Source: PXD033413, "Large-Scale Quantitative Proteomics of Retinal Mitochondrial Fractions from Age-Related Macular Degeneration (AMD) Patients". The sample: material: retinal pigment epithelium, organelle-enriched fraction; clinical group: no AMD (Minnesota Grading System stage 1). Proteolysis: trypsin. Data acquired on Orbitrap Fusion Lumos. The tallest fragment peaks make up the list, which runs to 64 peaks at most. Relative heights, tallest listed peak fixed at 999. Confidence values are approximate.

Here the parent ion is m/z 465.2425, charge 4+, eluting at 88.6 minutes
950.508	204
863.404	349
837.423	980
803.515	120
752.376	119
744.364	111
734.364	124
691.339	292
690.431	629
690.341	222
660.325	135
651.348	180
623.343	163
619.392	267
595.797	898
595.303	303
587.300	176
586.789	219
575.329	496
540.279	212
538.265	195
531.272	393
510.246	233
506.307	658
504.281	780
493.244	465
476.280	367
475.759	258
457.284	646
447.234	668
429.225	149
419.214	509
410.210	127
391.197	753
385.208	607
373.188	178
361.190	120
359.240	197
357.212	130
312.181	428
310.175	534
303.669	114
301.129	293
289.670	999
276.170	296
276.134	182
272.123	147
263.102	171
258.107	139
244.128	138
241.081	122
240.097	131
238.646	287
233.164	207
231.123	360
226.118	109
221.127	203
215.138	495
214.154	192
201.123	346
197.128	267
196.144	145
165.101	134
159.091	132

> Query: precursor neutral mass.
From (m/z − 1.00728) × 4 we get 1856.941 Da.

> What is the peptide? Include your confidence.
  FKDIFQEIFDKHYK: firm

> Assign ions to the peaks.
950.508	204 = y7
863.404	349 = n/a
837.423	980 = y6
803.515	120 = n/a
752.376	119 = n/a
744.364	111 = n/a
734.364	124 = n/a
691.339	292 = n/a
690.431	629 = n/a
690.341	222 = n/a
660.325	135 = n/a
651.348	180 = b5
623.343	163 = n/a
619.392	267 = n/a
595.797	898 = y9-17(2+)
595.303	303 = y9-18(2+)
587.300	176 = n/a
586.789	219 = n/a
575.329	496 = y4
540.279	212 = y8(2+)
538.265	195 = n/a
531.272	393 = y8-18(2+)
510.246	233 = n/a
506.307	658 = n/a
504.281	780 = b4
493.244	465 = n/a
476.280	367 = n/a
475.759	258 = y7(2+)
457.284	646 = n/a
447.234	668 = y3
429.225	149 = y3-18
419.214	509 = y6(2+)
410.210	127 = y6-18(2+)
391.197	753 = b3
385.208	607 = n/a
373.188	178 = b3-18
361.190	120 = n/a
359.240	197 = n/a
357.212	130 = internal KDI
312.181	428 = n/a
310.175	534 = y2
303.669	114 = n/a
301.129	293 = n/a
289.670	999 = n/a
276.170	296 = b2
276.134	182 = n/a
272.123	147 = n/a
263.102	171 = n/a
258.107	139 = n/a
244.128	138 = b4-17(2+)
241.081	122 = n/a
240.097	131 = n/a
238.646	287 = n/a
233.164	207 = n/a
231.123	360 = n/a
226.118	109 = n/a
221.127	203 = n/a
215.138	495 = n/a
214.154	192 = n/a
201.123	346 = n/a
197.128	267 = n/a
196.144	145 = n/a
165.101	134 = n/a
159.091	132 = n/a